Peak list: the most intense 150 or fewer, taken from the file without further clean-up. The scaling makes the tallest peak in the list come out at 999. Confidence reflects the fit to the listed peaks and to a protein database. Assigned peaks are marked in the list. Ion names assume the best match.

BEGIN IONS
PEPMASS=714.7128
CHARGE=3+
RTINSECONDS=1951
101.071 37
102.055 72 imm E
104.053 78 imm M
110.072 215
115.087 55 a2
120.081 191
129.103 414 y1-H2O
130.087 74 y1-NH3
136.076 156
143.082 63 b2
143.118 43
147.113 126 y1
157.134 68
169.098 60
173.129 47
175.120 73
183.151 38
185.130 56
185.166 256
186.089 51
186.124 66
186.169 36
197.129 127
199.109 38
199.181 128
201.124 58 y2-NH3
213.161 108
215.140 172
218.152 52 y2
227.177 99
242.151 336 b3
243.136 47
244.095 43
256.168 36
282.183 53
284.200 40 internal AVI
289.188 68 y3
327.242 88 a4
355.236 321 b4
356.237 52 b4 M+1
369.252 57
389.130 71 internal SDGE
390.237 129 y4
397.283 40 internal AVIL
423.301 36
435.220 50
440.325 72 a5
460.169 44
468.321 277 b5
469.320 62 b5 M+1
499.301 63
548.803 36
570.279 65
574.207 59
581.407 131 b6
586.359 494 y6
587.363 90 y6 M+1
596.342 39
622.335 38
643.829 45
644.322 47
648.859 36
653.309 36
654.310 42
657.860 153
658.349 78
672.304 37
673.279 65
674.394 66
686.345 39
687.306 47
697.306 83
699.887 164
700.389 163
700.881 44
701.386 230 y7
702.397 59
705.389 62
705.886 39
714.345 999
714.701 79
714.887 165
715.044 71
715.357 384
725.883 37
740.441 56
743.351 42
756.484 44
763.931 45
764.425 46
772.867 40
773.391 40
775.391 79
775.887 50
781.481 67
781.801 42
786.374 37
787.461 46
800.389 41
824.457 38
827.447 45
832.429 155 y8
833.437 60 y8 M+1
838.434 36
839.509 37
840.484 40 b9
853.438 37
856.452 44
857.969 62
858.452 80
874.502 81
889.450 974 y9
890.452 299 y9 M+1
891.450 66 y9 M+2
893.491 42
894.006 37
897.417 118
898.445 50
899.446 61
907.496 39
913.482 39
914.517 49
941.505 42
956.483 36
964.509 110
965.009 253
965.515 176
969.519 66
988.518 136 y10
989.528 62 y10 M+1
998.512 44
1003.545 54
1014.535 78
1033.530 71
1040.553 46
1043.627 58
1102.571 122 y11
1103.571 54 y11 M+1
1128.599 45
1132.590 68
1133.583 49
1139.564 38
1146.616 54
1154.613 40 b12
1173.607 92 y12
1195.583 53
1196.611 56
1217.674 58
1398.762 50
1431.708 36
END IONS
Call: AAVILISDGEANVGMDPVTAAK (confidence 99%)
Molecular formula: C92H156N24O32S; Backbone bonds with an ion: 17 of 21; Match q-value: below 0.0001; Protein match: OmpA family protein (DVU_1422, Q72C62); Position in protein: 153-174; Species: Nitratidesulfovibrio vulgaris; Observed mass: 2141.117 Da

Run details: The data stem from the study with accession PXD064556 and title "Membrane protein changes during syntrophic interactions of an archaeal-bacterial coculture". Species listed for the study: Nitratidesulfovibrio vulgaris str. Hildenborough and Methanococcus maripaludis S2. Recorded for this sample: material: whole cells; medium: CCMA medium, anaerobic, 37 °C; time: stationary phase. Proteolysis: trypsin. Note that the data were acquired on Orbitrap Exploris 480 with HCD fragmentation.